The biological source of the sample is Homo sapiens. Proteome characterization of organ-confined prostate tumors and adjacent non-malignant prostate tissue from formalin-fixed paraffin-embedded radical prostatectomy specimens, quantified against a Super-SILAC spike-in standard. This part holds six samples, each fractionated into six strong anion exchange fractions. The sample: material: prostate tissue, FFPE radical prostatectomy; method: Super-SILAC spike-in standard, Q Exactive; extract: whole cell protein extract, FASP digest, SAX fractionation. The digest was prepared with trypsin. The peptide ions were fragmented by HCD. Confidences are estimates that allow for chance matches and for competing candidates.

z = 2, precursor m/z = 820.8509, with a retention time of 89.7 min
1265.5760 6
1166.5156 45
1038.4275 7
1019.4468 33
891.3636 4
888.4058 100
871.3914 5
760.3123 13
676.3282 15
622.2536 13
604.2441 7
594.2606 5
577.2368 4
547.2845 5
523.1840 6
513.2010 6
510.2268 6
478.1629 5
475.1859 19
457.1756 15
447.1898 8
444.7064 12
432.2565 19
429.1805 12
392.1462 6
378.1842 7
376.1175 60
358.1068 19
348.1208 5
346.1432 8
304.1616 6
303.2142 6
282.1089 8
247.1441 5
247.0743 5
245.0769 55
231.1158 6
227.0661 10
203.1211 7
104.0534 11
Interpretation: EDMVFMPDEDERK
Match probability: 99%
Alternatives: none
Chemical formula: C68H105N17O26S2; Calculated monoisotopic mass: 1639.6858 Da; Bond coverage: 9 of 12; Source protein: Protein-glutamine gamma-glutamyltransferase 4 (TGM4, P49221); Protein's organism: Homo sapiens; Neutral mass: 1639.687 Da
Marked peaks: 303.2142 = y2; 432.2565 = y3; 547.2845 = y4; 676.3282 = y5; 888.4058 = y7; 444.7064 = y7++; 1019.4468 = y8; 510.2268 = y8++; 1166.5156 = y9; 1265.5760 = y10; 245.0769 = b2; 376.1175 = b3; 475.1859 = b4; 622.2536 = b5; 227.0661 = b2-H2O; 358.1068 = b3-H2O; 457.1756 = b4-H2O; 604.2441 = b5-H2O; 348.1208 = a3; 447.1898 = a4; 594.2606 = a5; 203.1211 = int. MV-CO; 231.1158 = int. MV; 247.0743 = int. DM; 247.1441 = int. VF; 346.1432 = int. DMV; 378.1842 = int. MVF; 104.0534 = M immonium